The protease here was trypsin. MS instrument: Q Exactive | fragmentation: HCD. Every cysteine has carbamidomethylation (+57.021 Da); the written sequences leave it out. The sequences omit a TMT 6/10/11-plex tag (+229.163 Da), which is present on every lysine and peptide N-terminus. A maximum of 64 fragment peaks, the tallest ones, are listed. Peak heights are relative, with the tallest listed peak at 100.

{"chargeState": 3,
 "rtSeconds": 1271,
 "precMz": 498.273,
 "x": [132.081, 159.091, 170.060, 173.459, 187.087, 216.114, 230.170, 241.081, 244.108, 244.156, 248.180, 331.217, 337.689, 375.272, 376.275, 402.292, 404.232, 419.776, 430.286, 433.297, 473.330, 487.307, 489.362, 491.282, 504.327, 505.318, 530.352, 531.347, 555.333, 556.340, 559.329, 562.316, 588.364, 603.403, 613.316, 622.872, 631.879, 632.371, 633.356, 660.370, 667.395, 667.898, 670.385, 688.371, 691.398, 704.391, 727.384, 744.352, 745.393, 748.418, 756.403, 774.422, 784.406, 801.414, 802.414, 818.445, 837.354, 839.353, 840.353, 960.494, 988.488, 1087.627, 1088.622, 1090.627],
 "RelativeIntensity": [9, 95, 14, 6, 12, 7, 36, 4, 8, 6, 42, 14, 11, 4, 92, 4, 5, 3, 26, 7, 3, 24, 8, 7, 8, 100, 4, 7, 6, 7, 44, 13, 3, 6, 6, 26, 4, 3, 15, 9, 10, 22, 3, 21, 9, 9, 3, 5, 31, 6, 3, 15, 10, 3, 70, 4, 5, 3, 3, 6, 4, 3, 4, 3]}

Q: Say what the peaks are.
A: 159.091 (Imm-W), 216.114 (internal-GW-CO), 230.170 (intact tag), 244.108 (internal-GW), 244.156 (y2-H2O++), 331.217 (b1), 337.689 (y3-NH3++), 376.275 (y1), 402.292 (a2), 430.286 (b2), 487.307 (y2-H2O), 505.318 (y2), 559.329 (b3), 688.371 (b4), 691.398 (y3), 727.384 (b5-H2O), 745.393 (b5), 748.418 (y4), 774.422 (a6), 784.406 (b6-H2O), 802.414 (b6), 960.494 (a7), 988.488 (b7)

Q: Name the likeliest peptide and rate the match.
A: {"TVEEGGWEK": "99%"}

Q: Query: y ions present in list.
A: y1, y2, y3 and y4.

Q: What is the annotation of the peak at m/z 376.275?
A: The ion y1 accounts for m/z 376.275: the last residue (K), charge 1+.

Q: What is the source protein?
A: Thiocyanate methyltransferase 1 (HOL1, Q0WP12), residues 30 to 38; it is shared, with other genes numbering 1.